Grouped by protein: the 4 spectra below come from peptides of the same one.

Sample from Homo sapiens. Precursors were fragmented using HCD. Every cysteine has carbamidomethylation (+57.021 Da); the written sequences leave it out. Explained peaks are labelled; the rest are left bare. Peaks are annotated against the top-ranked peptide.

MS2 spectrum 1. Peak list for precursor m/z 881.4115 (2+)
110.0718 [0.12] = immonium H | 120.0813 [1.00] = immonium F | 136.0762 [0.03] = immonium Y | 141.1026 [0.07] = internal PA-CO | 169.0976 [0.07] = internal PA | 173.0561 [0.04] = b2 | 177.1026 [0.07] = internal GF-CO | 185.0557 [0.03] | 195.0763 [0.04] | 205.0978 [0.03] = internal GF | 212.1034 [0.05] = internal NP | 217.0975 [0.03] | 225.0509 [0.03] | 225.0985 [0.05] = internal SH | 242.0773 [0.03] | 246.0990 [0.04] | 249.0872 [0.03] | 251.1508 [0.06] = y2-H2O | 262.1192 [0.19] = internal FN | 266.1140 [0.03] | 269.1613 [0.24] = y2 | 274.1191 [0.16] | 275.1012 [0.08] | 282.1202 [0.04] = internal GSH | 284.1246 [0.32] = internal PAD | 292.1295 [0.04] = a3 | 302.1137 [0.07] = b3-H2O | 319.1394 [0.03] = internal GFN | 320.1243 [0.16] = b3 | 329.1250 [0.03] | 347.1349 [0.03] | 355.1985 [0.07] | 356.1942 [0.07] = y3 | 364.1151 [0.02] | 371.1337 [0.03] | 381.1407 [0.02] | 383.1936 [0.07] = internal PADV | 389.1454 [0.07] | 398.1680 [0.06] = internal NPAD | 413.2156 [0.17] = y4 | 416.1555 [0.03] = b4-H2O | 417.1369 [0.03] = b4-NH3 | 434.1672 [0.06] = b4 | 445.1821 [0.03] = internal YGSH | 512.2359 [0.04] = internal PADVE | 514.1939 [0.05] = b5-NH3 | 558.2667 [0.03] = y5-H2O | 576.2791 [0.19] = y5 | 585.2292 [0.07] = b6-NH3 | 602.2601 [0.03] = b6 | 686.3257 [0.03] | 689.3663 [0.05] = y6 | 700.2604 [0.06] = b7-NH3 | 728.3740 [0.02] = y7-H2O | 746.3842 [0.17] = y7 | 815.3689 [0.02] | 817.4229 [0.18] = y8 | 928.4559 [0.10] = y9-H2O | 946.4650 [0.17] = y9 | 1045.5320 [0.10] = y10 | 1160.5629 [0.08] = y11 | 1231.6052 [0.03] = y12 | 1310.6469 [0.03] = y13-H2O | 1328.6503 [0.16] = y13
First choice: DGFNPADVEAGLYGSHL (confidence 99%)

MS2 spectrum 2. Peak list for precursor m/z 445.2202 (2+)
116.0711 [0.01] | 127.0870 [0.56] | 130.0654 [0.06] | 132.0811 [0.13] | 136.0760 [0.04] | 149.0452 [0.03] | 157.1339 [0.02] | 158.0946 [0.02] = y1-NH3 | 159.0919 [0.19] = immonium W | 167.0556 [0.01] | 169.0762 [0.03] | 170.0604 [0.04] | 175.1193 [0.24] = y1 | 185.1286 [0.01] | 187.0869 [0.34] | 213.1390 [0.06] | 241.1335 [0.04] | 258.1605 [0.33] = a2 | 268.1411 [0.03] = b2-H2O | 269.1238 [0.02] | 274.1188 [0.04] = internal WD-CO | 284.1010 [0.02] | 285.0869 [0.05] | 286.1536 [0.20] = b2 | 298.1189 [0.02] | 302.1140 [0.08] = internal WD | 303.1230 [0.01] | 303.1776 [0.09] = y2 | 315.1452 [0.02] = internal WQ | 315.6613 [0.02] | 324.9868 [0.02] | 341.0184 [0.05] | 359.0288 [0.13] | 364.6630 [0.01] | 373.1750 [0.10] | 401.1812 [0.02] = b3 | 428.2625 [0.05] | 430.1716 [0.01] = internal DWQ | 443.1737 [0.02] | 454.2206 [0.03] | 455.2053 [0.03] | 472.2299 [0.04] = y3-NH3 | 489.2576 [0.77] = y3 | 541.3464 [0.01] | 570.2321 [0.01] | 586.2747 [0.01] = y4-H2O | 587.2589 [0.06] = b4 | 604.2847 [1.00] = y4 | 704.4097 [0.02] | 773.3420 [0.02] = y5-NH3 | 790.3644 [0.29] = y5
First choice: VWDWQR (confidence 98%)

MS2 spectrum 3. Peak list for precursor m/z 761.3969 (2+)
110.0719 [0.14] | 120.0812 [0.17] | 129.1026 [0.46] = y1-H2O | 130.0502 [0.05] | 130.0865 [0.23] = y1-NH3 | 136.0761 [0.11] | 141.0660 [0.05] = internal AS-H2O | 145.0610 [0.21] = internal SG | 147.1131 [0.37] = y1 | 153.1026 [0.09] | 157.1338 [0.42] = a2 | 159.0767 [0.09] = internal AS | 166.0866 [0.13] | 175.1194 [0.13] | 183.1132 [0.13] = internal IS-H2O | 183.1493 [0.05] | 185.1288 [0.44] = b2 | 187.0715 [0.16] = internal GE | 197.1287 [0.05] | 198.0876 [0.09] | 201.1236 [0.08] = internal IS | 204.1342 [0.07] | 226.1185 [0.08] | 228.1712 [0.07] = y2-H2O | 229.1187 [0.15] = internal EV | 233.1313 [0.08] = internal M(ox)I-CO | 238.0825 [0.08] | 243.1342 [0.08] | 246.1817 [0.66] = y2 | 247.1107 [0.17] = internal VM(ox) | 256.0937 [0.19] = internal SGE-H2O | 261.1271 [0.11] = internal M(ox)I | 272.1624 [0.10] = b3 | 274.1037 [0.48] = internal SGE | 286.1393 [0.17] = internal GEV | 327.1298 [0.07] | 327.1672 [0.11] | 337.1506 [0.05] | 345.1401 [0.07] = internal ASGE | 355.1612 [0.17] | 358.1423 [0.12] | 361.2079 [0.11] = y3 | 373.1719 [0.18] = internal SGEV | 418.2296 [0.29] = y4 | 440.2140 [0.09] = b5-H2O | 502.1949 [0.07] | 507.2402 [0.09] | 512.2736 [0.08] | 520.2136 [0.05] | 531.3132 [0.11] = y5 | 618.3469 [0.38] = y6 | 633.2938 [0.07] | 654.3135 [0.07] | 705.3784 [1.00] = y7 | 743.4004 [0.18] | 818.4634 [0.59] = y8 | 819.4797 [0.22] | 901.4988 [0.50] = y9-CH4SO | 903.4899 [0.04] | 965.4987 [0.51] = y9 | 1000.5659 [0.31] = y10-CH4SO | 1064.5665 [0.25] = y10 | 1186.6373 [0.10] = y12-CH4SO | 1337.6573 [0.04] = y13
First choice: LASGEVM(ox)ISSLGDVK (confidence 99%)

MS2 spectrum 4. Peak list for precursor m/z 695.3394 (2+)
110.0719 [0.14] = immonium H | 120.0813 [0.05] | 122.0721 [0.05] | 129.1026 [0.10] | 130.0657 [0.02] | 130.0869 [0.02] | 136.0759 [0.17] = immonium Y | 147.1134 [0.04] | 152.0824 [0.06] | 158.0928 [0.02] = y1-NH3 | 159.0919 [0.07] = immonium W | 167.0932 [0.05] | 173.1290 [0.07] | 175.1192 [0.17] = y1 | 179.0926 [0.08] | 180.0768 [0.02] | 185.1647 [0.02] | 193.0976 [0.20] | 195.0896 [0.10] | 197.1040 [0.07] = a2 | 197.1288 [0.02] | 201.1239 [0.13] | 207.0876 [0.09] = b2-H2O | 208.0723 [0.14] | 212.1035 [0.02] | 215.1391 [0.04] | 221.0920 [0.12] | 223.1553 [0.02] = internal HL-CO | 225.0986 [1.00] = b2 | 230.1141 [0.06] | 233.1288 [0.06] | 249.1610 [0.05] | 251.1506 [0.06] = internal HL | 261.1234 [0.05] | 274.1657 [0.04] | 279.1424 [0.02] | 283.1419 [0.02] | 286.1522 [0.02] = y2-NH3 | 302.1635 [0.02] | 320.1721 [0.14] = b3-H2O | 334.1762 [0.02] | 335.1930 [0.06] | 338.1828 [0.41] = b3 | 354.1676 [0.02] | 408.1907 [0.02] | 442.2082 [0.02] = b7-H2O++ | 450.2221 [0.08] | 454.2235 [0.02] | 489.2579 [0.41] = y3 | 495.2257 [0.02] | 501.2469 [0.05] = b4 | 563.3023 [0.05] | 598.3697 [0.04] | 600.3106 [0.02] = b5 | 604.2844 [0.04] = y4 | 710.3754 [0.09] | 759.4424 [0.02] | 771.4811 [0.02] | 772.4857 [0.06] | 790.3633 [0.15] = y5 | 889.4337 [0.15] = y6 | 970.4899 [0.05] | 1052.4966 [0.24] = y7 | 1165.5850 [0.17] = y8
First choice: SHLYVWDWQR (confidence 99%)

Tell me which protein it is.
Methanethiol oxidase (SELENBP1, Q13228).

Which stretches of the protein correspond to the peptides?
LASGEVMISSLGDVK (142-156), DGFNPADVEAGLYGSHL (212-228), SHLYVWDWQR (226-235), VWDWQR (230-235).

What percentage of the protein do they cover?
Coverage: 39 of 472 residues, 8%.